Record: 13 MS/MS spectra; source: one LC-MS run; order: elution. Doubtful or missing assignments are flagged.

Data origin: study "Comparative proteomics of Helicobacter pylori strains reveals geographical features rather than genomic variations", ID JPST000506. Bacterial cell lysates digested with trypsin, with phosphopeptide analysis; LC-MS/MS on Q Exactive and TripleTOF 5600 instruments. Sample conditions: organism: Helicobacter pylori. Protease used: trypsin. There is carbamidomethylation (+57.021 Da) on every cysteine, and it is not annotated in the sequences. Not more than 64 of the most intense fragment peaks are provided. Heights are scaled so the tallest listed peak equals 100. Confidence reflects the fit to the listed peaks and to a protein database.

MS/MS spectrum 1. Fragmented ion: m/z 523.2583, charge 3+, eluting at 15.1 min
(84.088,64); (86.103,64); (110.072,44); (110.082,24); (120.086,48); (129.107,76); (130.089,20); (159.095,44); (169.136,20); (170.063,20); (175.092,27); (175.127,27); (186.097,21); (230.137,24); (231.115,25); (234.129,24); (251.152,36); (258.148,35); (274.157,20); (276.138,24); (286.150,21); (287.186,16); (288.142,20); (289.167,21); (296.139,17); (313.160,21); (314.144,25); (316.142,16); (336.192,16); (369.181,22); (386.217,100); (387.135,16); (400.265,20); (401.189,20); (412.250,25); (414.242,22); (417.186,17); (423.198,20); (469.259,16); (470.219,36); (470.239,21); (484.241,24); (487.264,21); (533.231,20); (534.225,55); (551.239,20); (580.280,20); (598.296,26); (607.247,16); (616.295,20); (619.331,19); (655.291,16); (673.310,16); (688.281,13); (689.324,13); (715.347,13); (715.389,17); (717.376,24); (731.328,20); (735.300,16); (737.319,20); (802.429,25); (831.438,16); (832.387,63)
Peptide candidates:
- GGAFQFKPAYDPNR (prob. 0.60)
- other (prob. 0.40)
Peaks accounted for: 289.167 y2 | 386.217 y3 | 832.387 y7 | 369.181 y3-NH3

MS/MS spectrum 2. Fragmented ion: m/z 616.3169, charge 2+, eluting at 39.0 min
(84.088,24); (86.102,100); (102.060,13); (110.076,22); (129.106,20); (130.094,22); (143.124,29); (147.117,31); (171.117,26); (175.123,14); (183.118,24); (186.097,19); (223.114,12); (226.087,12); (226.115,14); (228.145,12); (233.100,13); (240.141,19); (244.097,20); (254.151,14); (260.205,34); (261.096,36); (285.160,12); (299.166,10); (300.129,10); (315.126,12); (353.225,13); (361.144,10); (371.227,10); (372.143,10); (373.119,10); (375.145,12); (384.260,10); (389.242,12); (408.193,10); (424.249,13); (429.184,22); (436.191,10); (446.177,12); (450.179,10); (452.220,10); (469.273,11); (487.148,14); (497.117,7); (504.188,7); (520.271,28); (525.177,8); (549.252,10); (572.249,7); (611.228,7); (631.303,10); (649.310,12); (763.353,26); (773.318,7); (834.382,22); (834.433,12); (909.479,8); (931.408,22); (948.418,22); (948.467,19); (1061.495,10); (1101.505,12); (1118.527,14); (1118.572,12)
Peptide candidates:
- LGLNANEMELK (prob. 0.99)
Peaks accounted for: 147.117 y1 | 260.205 y2 | 389.242 y3 | 520.271 y4 | 649.310 y5 | 763.353 y6 | 834.382 y7 | 948.467 y8 | 1061.495 y9 | 1118.572 y10 | 171.117 b2 | 469.273 b5 | 371.227 y3-H2O | 631.303 y5-H2O | 931.408 y8-NH3 | 1101.505 y10-NH3 | 285.160 internal GLN | 299.166 internal LNA | 300.129 internal NAN | 315.126 internal ANE

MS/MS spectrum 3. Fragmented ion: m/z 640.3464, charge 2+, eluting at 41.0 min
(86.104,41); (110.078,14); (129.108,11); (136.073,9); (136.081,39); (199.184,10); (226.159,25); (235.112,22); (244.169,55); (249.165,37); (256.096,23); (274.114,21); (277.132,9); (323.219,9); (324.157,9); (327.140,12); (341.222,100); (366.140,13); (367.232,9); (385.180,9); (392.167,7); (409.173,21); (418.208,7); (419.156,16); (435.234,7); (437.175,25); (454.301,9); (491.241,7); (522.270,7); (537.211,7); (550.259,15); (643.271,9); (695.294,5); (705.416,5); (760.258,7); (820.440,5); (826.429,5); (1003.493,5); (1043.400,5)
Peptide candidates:
- LYDSAYIIPPK (prob. 0.99)
Peaks accounted for: 244.169 y2 | 341.222 y3 | 454.301 y4 | 392.167 b3 | 550.259 b5 | 826.429 b7 | 226.159 y2-H2O | 695.294 b6-H2O | 249.165 a2 | 522.270 a5 | 366.140 internal YDS | 435.234 internal SAYI | 437.175 internal YDSA | 136.073 imm Y

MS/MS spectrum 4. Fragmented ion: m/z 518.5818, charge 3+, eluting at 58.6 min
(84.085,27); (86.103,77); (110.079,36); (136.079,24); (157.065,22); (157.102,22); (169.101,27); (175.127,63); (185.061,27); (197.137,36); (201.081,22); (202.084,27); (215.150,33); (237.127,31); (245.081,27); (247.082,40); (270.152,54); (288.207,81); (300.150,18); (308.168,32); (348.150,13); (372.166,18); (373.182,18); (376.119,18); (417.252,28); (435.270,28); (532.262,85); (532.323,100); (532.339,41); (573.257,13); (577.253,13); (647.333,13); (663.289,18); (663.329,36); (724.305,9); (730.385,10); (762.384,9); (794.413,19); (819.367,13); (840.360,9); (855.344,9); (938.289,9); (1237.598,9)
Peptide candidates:
- SNPATYTGVMDEIR (prob. 0.90)
Peaks accounted for: 175.127 y1 | 288.207 y2 | 417.252 y3 | 532.262 y4 | 663.329 y5 | 762.384 y6 | 202.084 b2 | 373.182 y6-NH3++ | 1237.598 y11-H2O | 185.061 b2-NH3 | 270.152 internal PAT | 376.119 internal MDE | 136.079 imm Y

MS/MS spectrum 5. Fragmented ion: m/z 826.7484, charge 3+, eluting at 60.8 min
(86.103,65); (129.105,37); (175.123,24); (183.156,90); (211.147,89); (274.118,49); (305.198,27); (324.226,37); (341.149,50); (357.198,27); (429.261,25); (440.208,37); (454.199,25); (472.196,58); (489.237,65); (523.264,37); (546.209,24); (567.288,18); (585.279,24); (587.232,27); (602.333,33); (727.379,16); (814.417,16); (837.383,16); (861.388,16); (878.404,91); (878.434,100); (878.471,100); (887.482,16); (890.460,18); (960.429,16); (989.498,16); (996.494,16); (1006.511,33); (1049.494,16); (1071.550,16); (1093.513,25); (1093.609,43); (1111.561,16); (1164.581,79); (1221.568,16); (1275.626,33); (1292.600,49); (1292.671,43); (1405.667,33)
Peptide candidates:
- IPLYDPTSADIQASKPNEVTYR (prob. 0.99)
Peaks accounted for: 175.123 y1 | 878.434 y7 | 1006.511 y8 | 1093.609 y9 | 1164.581 y10 | 1292.671 y11 | 890.460 y16++ | 996.494 y18++ | 211.147 b2 | 324.226 b3 | 602.333 b5 | 887.482 b8 | 861.388 y7-NH3 | 989.498 y8-NH3 | 1275.626 y11-NH3 | 183.156 a2 | 341.149 internal PNE | 489.237 internal PLYD

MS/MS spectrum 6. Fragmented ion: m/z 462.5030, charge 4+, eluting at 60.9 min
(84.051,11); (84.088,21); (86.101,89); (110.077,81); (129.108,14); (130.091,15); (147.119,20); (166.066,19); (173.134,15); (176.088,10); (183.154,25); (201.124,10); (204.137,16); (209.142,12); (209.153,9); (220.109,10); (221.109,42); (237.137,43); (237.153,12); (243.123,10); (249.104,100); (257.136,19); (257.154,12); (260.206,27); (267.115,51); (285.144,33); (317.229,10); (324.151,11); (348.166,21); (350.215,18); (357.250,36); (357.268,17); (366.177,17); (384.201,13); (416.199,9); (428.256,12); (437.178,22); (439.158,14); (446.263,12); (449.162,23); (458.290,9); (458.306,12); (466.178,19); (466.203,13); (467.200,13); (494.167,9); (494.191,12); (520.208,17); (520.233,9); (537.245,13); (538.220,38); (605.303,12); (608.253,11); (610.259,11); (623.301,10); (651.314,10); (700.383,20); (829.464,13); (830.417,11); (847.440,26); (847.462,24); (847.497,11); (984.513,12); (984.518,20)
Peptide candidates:
- EHVDGIIVHFGGQTPLK (prob. 0.99)
Peaks accounted for: 260.206 y2 | 357.250 y3 | 458.290 y4 | 700.383 y7 | 847.462 y8 | 984.518 y9 | 267.115 b2 | 366.177 b3 | 538.220 b5 | 651.314 b6 | 130.091 y1-NH3 | 829.464 y8-H2O | 830.417 y8-NH3 | 249.104 b2-H2O | 348.166 b3-H2O | 520.208 b5-H2O | 350.215 internal IVH | 384.201 internal VHF

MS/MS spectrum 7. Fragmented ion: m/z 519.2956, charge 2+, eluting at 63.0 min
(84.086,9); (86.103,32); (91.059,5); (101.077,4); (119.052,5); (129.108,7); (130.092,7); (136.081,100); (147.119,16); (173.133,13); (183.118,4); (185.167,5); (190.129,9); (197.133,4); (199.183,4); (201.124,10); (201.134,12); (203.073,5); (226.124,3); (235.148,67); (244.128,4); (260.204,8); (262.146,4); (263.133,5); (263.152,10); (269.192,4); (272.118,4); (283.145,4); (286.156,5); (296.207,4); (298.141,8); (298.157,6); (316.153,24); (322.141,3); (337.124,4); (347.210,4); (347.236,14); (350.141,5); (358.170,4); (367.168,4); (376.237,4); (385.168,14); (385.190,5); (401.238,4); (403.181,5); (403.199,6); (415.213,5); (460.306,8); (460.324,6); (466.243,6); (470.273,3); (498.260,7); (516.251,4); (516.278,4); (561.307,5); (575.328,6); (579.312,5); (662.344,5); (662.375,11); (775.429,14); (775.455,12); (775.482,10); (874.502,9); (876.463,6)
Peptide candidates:
- YVLSDISLK (prob. 0.99)
Peaks accounted for: 260.204 y2 | 347.236 y3 | 460.306 y4 | 575.328 y5 | 662.375 y6 | 775.455 y7 | 874.502 y8 | 263.133 b2 | 376.237 b3 | 136.081 a1 | 235.148 a2 | 298.141 internal LSD-H2O | 316.153 internal LSD | 403.181 internal SDIS | 415.213 internal VLSD

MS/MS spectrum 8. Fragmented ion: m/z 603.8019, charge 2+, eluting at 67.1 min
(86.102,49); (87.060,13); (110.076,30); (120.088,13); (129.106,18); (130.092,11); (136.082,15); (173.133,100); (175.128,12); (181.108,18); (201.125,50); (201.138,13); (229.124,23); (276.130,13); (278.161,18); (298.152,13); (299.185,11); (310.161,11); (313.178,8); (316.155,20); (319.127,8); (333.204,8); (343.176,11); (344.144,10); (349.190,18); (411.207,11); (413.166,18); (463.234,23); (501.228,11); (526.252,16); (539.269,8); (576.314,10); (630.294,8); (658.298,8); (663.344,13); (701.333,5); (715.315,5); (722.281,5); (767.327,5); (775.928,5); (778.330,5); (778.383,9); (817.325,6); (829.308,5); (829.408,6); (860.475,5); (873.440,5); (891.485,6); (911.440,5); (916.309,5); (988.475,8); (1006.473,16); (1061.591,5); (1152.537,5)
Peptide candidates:
- SLDIDSLNAMK (prob. 0.99)
Peaks accounted for: 278.161 y2 | 349.190 y3 | 463.234 y4 | 576.314 y5 | 663.344 y6 | 778.383 y7 | 891.485 y8 | 1006.473 y9 | 201.125 b2 | 316.155 b3 | 129.106 y1-H2O | 873.440 y8-H2O | 988.475 y9-H2O | 298.152 b3-H2O | 526.252 b5-H2O | 911.440 b9-H2O | 173.133 a2 | 229.124 internal LD | 344.144 internal DID

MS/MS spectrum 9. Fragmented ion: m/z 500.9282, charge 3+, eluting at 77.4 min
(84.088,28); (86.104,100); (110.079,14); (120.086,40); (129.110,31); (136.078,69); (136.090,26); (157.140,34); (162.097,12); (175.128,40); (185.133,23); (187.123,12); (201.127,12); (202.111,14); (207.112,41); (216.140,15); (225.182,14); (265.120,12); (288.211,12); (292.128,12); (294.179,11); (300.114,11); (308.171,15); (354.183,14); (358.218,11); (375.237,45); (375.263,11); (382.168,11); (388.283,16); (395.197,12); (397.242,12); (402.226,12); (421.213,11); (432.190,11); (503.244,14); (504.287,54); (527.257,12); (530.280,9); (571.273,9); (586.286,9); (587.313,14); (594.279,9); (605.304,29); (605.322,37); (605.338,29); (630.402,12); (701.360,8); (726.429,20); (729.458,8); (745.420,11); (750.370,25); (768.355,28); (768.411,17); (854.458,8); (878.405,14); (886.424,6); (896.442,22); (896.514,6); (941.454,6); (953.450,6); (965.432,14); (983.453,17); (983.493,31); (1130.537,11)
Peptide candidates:
- AIVSFSGAYTESIR (prob. 0.99)
Peaks accounted for: 175.128 y1 | 288.211 y2 | 375.237 y3 | 504.287 y4 | 768.411 y6 | 983.493 y9 | 1130.537 y10 | 185.133 b2 | 605.322 b6 | 896.442 b9 | 136.090 y2-NH3++ | 358.218 y3-NH3 | 750.370 y6-H2O | 878.405 y8-H2O | 965.432 y9-H2O | 587.313 b6-H2O | 157.140 a2 | 421.213 internal VSFS | 136.078 imm Y

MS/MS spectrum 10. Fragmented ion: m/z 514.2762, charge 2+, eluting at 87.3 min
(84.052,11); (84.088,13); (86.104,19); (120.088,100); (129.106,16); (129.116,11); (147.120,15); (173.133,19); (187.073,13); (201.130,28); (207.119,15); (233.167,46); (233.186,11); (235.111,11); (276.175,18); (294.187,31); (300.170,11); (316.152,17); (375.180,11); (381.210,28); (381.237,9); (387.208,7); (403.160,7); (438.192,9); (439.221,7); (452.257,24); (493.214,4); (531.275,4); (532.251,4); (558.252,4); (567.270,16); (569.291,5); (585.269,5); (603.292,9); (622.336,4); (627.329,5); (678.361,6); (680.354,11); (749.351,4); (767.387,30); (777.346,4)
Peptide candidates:
- FLSLDASFK (prob. 0.99)
Peaks accounted for: 381.210 y3 | 452.257 y4 | 567.270 y5 | 680.354 y6 | 767.387 y7 | 233.167 a2 | 316.152 internal SLD

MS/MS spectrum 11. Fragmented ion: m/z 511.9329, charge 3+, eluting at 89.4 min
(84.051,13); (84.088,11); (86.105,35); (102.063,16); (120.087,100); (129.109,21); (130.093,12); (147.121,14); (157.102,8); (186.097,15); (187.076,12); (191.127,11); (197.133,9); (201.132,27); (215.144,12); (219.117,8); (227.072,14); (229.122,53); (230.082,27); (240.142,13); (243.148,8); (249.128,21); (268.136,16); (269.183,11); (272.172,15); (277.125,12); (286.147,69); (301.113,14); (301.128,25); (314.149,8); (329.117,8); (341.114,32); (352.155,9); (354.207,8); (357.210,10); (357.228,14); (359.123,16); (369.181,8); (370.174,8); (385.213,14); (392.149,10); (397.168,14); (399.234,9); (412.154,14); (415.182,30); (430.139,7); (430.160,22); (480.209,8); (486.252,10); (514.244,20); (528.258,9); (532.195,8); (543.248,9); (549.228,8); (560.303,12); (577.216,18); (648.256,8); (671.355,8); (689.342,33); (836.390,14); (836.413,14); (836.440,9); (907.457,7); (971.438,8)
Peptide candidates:
- VEGVEIAFEDNAIK (prob. 0.99)
Peaks accounted for: 560.303 y5 | 689.342 y6 | 836.413 y7 | 907.457 y8 | 229.122 b2 | 286.147 b3 | 385.213 b4 | 514.244 b5 | 671.355 y6-H2O | 268.136 b3-H2O | 357.210 a4 | 486.252 a5 | 301.113 internal DNA | 341.114 internal EDN-H2O | 359.123 internal EDN | 392.149 internal FED | 415.182 internal EGVE | 430.160 internal EDNA

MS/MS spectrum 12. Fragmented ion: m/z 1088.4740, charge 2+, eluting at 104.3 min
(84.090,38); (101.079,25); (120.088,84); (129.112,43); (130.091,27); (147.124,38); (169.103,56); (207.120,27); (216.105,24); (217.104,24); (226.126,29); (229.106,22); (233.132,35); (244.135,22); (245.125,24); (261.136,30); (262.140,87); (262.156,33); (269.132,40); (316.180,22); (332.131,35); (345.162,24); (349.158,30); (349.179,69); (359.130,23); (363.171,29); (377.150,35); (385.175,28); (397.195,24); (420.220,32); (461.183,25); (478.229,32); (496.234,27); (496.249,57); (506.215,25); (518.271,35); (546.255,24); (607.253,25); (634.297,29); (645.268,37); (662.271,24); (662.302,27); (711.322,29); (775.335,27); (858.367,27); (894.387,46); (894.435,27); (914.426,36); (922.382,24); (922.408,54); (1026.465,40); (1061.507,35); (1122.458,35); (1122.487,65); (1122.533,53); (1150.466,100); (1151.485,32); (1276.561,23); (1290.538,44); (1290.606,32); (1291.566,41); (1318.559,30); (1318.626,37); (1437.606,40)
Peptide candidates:
- FNDERPYPMPAFSQFSDK (prob. 0.99)
Peaks accounted for: 262.140 y2 | 349.179 y3 | 496.234 y4 | 711.322 y6 | 858.367 y7 | 1026.465 y9 | 377.150 b3 | 662.302 b5 | 922.408 b7 | 1150.466 b9 | 1318.559 b11 | 914.426 b15++ | 130.091 y1-NH3 | 244.135 y2-H2O | 332.131 y3-NH3 | 478.229 y4-H2O | 607.253 y5-NH3 | 359.130 b3-H2O | 645.268 b5-NH3 | 349.158 a3 | 634.297 a5 | 1122.487 a9 | 129.112 imm R | 1151.485 b9 iso1

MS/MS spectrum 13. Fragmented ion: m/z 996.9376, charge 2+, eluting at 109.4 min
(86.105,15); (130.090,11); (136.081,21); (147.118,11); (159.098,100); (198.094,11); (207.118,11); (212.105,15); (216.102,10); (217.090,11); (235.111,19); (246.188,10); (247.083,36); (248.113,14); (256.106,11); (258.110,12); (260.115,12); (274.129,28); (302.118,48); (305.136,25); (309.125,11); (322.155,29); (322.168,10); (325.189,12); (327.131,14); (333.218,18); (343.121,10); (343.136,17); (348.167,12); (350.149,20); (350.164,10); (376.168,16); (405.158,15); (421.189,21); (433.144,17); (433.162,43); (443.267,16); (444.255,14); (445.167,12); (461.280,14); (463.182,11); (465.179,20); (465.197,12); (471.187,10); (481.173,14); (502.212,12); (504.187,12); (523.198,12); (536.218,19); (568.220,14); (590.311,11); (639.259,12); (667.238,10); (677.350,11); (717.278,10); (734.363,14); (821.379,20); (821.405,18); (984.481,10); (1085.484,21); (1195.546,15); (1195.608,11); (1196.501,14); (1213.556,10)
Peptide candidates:
- MDWYAIQTYSGSEQSVK (prob. 0.99)
Peaks accounted for: 147.118 y1 | 246.188 y2 | 333.218 y3 | 461.280 y4 | 590.311 y5 | 677.350 y6 | 734.363 y7 | 821.405 y8 | 984.481 y9 | 1085.484 y10 | 1213.556 y11 | 247.083 b2 | 433.162 b3 | 667.238 b5 | 130.090 y1-NH3 | 443.267 y4-H2O | 444.255 y4-NH3 | 1195.546 y11-H2O | 1196.501 y11-NH3 | 405.158 a3 | 639.259 a5 | 421.189 internal WYA | 465.179 internal DWY | 536.218 internal DWYA